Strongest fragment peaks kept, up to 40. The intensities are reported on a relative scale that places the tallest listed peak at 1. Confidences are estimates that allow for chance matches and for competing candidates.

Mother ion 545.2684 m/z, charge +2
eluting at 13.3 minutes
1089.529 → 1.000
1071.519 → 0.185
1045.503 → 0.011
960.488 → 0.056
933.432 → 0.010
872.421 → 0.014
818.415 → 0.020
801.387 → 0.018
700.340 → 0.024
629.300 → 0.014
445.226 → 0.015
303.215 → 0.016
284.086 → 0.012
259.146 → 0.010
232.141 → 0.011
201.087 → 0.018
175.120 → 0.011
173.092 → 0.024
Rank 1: EAATAEERGR
Confidence: confident, 99%
Formula: C42H72N16O18
Monoisotopic mass: 1088.5210 Da
Precursor error: +1.1 ppm
Explained intensity: 83%
Cleavages seen: 5 of 9
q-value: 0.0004
Protein match: Eukaryotic translation initiation factor 4 gamma 1 (EIF4G1, Q04637)
Species: Homo sapiens
Peak identities:
precursor: 1089.529
y9: 960.488
y6-NH3: 700.340
a2: 173.092
y7: 818.415
y7-NH3: 801.387
b2: 201.087
y8 2+: 445.226
y5-NH3: 629.300
y8-NH3: 872.421
y2: 232.141
y1: 175.120

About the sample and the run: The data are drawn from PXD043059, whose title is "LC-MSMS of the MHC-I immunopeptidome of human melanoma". The sample comes from Homo sapiens. Recorded for this sample: extract: MHC class I immunoprecipitated peptides. Protease digestion: not performed. Data were collected on orbitrap.